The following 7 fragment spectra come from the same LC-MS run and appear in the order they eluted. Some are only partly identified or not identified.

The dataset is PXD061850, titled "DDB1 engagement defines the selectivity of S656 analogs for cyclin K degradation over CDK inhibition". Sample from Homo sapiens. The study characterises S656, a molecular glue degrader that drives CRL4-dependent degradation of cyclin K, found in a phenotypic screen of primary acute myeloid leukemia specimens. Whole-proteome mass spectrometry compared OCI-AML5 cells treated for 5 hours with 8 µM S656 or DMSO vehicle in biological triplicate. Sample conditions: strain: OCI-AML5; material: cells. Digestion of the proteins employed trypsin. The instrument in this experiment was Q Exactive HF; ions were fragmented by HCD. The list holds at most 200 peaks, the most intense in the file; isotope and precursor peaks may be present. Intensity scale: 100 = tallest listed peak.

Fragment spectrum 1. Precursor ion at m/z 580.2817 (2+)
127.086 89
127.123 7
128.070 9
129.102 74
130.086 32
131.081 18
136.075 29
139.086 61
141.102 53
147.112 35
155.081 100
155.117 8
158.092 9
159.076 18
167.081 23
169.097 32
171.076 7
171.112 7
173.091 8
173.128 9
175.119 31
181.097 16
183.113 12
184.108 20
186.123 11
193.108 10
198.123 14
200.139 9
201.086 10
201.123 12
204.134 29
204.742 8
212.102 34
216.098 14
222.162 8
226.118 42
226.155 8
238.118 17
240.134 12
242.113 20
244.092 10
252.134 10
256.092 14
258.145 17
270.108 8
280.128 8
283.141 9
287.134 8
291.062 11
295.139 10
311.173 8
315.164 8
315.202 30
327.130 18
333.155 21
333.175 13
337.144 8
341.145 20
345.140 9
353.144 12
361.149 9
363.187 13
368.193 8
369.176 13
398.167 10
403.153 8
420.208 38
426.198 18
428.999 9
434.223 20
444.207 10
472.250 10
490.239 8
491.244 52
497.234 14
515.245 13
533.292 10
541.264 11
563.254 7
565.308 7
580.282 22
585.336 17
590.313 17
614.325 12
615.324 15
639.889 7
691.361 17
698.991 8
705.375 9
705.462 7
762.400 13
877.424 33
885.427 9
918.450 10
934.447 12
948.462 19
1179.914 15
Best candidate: GPAGDATVASE[+57.0215]K (75%); or another sequence or form (25%)
Peaks accounted for:
  127.086 a2
  129.102 y1-H2O
  130.086 y1-NH3
  147.112 y1
  155.081 b2
  198.123 a3
  226.118 b3
  240.134 int. VAS-H2O
  244.092 int. AGD
  258.145 int. VAS
  283.141 b4
  315.164 y2-H2O
  327.130 int. ASE[+57.0215]-H2O
  333.175 y2
  341.145 int. PAGD
  345.140 int. ASE[+57.0215]
  398.167 b5
  420.208 y3
  444.207 int. VASE[+57.0215]
  491.244 y4
  580.282 prec^2+
  590.313 y5
  691.361 y6
  762.400 y7
  877.424 y8
  934.447 y9

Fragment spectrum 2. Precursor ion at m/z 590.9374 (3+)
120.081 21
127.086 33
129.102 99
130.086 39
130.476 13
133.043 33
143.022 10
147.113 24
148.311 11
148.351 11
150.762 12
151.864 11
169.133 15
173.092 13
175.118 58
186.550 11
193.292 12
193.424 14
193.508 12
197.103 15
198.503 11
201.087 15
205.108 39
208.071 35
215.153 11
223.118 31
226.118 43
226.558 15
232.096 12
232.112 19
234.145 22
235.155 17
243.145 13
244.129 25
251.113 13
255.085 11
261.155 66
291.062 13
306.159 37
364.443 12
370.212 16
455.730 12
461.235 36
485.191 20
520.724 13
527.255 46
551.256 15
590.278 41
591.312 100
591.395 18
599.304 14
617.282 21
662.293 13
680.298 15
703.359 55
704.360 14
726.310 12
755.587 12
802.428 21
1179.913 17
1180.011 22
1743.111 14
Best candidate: [+26.0157]-SHGKDEEC[+57.0215]VLEAENK (85%); or another sequence or form (15%)
Peaks accounted for:
  129.102 y1-H2O
  130.086 y1-NH3
  133.043 C(cam) immonium
  147.113 y1
  223.118 a2
  243.145 y2-H2O
  244.129 y2-NH3
  251.113 b2
  261.155 y2
  461.235 y4
  485.191 b8^2+
  551.256 b5
  662.293 b6-H2O
  680.298 b6
  703.359 y6
  704.360 y6 iso1
  802.428 y7

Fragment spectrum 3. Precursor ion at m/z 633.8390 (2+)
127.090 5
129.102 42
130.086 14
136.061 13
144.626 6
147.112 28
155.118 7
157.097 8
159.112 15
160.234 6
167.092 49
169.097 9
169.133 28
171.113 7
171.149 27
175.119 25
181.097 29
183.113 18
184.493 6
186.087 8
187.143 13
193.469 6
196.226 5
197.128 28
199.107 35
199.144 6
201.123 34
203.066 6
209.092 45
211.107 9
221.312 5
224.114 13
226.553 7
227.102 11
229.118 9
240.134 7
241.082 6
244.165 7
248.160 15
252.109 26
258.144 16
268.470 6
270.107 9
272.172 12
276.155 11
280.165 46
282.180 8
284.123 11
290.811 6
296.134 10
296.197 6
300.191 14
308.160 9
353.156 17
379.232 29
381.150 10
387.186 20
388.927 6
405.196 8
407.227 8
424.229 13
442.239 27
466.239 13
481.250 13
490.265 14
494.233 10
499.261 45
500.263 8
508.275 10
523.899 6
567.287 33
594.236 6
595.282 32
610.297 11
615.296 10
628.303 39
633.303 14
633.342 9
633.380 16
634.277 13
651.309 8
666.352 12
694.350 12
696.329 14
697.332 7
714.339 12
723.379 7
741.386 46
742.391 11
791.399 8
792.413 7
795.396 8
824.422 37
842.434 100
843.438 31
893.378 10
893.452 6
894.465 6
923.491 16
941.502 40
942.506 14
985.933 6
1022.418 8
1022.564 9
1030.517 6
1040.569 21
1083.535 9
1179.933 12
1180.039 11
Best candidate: EPVVTLEGH[+57.0215]TK (75%); or another sequence or form (25%)
Peaks accounted for:
  129.102 y1-H2O
  130.086 y1-NH3
  147.112 y1
  199.107 a2
  209.092 b2-H2O
  227.102 b2
  248.160 y2
  282.180 int. VVT-H2O
  296.197 int. PVV
  300.191 int. VVT
  308.160 b3-H2O
  353.156 int. GH[+57.0215]T
  381.150 int. EGH[+57.0215]
  407.227 b4-H2O
  424.229 y3-H2O
  442.239 y3
  481.250 y4-H2O
  494.233 int. LEGH[+57.0215]
  499.261 y4
  500.263 y4 iso1
  508.275 b5-H2O
  610.297 y5-H2O
  628.303 y5
  723.379 y6-H2O
  741.386 y6
  742.391 y6 iso1
  824.422 y7-H2O
  842.434 y7
  843.438 y7 iso1
  923.491 y8-H2O
  941.502 y8
  942.506 y8 iso1
  1022.564 y9-H2O
  1040.569 y9

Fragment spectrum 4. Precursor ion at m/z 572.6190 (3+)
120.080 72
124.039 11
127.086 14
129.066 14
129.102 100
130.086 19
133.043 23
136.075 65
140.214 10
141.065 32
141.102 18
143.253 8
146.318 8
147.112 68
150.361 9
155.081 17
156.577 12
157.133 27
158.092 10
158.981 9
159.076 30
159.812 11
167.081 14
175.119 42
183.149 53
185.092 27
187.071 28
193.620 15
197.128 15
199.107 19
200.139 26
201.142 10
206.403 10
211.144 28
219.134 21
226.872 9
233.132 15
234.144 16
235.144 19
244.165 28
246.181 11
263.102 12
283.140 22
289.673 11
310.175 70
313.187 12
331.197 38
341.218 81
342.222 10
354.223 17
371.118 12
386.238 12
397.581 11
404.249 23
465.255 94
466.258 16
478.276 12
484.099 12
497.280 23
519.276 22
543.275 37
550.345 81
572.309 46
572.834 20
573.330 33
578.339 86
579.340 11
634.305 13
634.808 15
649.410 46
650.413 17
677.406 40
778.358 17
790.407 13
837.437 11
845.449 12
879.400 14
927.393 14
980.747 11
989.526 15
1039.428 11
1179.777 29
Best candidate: [+26.0157]-RGPQLVC[+57.0215]TGSDDGTVK (85%); or another sequence or form (15%)
Peaks accounted for:
  129.102 y1-H2O
  130.086 y1-NH3
  133.043 C(cam) immonium
  147.112 y1
  193.620 y4-H2O^2+
  233.132 b4^2+
  246.181 y2
  283.140 int. GPQ
  289.673 b5^2+
  341.218 int. QLV
  342.222 int. QLV iso1
  386.238 y4-H2O
  404.249 y4
  465.255 b4
  466.258 b4 iso1
  519.276 y5
  550.345 a5
  578.339 b5
  579.340 b5 iso1
  634.305 y6
  649.410 a6
  650.413 a6 iso1
  677.406 b6
  778.358 y8
  837.437 b7
  879.400 y9
  1039.428 y10

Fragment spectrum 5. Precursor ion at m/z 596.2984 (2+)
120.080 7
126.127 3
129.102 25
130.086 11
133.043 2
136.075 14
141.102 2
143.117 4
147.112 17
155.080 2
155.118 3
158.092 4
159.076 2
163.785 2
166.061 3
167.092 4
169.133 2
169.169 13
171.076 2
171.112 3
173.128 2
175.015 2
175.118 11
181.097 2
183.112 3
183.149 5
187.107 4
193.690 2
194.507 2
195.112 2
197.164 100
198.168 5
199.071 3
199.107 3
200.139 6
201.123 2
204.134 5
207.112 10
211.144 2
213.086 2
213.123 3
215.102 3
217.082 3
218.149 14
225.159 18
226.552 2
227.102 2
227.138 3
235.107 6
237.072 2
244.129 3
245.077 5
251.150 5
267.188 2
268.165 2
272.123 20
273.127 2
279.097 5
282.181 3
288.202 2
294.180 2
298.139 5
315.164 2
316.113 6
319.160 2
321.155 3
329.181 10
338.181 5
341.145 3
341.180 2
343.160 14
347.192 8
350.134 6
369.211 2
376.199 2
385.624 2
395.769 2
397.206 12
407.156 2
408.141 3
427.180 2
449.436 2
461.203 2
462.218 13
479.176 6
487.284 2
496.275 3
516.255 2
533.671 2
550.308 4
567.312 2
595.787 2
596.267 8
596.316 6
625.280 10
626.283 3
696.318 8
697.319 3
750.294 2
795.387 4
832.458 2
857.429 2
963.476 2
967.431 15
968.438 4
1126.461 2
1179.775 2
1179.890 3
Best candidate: [+26.0157]-VVGDVAYDEAK (85%); or another sequence or form (15%)
Peaks accounted for:
  129.102 y1-H2O
  130.086 y1-NH3
  136.075 Y immonium
  143.117 int. VA-CO
  147.112 y1
  171.112 int. VA
  187.107 int. DV-CO
  197.164 a2
  198.168 a2 iso1
  200.139 y2-H2O
  201.123 y2-NH3
  207.112 int. AY-CO
  215.102 int. DV
  217.082 int. DE-CO
  218.149 y2
  225.159 b2
  235.107 int. AY
  245.077 int. DE
  272.123 int. VGD
  273.127 int. VGD iso1
  279.097 int. YD
  282.181 b3
  316.113 int. DEA
  329.181 y3-H2O
  343.160 int. GDVA
  347.192 y3
  350.134 int. AYD
  369.211 a4
  397.206 b4
  408.141 int. YDE
  462.218 y4
  479.176 int. AYDE
  496.275 b5
  567.312 b6
  625.280 y5
  626.283 y5 iso1
  696.318 y6
  697.319 y6 iso1
  795.387 y7
  967.431 y9
  968.438 y9 iso1

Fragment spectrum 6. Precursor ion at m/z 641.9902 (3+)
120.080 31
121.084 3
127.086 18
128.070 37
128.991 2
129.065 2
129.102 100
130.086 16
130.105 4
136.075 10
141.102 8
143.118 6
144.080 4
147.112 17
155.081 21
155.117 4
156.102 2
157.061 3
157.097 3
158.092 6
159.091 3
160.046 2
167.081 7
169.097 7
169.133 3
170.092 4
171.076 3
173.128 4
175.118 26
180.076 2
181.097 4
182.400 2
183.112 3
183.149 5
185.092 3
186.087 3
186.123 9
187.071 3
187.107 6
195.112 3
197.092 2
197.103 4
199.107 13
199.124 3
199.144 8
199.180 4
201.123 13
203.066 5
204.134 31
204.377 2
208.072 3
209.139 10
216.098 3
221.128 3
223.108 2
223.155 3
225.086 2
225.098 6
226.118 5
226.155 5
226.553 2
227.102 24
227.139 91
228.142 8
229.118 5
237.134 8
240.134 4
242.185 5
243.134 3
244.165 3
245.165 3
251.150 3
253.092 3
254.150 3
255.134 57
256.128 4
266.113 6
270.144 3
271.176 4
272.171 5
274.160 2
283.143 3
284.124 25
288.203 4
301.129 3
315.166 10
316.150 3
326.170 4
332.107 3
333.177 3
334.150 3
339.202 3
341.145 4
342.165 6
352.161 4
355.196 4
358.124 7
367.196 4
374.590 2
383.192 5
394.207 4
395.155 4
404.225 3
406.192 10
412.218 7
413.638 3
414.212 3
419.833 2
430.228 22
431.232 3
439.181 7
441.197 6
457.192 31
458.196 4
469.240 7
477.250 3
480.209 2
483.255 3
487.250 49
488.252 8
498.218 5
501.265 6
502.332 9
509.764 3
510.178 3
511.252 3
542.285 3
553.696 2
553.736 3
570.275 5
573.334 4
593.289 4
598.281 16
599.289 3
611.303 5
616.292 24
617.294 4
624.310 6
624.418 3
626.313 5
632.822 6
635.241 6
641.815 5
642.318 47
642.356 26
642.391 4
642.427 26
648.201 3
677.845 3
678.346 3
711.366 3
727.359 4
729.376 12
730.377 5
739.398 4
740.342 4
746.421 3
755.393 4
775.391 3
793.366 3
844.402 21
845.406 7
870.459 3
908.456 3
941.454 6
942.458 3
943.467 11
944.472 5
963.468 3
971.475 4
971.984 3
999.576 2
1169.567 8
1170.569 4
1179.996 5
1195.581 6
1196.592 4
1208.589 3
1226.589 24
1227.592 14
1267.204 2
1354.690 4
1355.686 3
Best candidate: [+26.0157]-VESDLKGPEVDIEGPEGK (90%)
Peaks accounted for:
  127.086 int. GP-CO
  129.102 y1-H2O
  130.086 y1-NH3
  130.105 y1-H2O iso1
  147.112 y1
  155.081 int. GP
  186.123 y2-H2O
  187.071 int. EG
  187.107 y2-NH3
  199.107 int. PE-CO
  201.123 int. DL-CO
  203.066 int. SD
  204.134 y2
  227.102 int. PE
  227.139 a2
  228.142 a2 iso1
  229.118 int. DL
  242.185 int. LK
  243.134 int. IE
  255.134 b2
  266.113 int. GPE-H2O
  284.124 int. GPE
  315.166 y3-H2O
  316.150 y3-NH3
  326.170 int. PEV
  332.107 int. ESD
  333.177 y3
  341.145 int. GPEG
  342.165 b3
  383.192 int. GPEV
  412.218 y4-H2O
  430.228 y4
  431.232 y4 iso1
  439.181 b4-H2O
  441.197 int. PEVD
  457.192 b4
  458.196 b4 iso1
  469.240 y5-H2O
  487.250 y5
  488.252 y5 iso1
  570.275 b5
  598.281 y6-H2O
  599.289 y6-H2O iso1
  616.292 y6
  617.294 y6 iso1
  677.845 y13^2+
  678.346 y13^2+ iso1
  711.366 y7-H2O
  729.376 y7
  730.377 y7 iso1
  755.393 b7
  844.402 y8
  845.406 y8 iso1
  943.467 y9
  944.472 y9 iso1
  963.468 b9-H2O
  1169.567 y11
  1170.569 y11 iso1
  1195.581 b11
  1196.592 b11 iso1
  1226.589 y12
  1227.592 y12 iso1
  1354.690 y13
  1355.686 y13 iso1

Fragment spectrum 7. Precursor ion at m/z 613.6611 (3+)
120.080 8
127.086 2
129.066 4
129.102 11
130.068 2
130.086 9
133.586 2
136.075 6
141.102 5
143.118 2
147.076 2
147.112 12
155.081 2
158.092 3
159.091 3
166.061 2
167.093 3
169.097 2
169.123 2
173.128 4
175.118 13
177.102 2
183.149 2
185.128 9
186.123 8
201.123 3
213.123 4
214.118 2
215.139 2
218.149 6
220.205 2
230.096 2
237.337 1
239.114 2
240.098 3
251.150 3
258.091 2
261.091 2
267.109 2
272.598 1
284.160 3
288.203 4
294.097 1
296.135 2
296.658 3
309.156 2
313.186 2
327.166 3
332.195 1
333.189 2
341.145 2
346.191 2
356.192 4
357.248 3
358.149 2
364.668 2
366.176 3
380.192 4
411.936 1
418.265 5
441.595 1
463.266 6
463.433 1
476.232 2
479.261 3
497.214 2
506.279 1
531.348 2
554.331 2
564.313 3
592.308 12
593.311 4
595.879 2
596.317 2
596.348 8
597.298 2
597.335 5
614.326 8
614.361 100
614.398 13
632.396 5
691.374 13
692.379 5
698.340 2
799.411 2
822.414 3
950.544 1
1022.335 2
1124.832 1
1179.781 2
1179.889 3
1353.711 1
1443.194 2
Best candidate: [+26.0157]-SVLHEVMEQQTLSIAK (85%); or another sequence or form (15%)
Peaks accounted for:
  129.102 y1-H2O
  130.086 y1-NH3
  147.112 y1
  185.128 a2
  201.123 y2-NH3
  213.123 b2
  218.149 y2
  296.658 b5^2+
  346.191 b6^2+
  366.176 int. HEV
  380.192 int. LHE
  418.265 y4
  463.266 b4
  476.232 b8^2+
  479.261 int. VLHE
  497.214 int. HEVM
  531.348 y5
  564.313 a5
  592.308 b5
  593.311 b5 iso1
  632.396 y6
  691.374 b6
  692.379 b6 iso1
  822.414 b7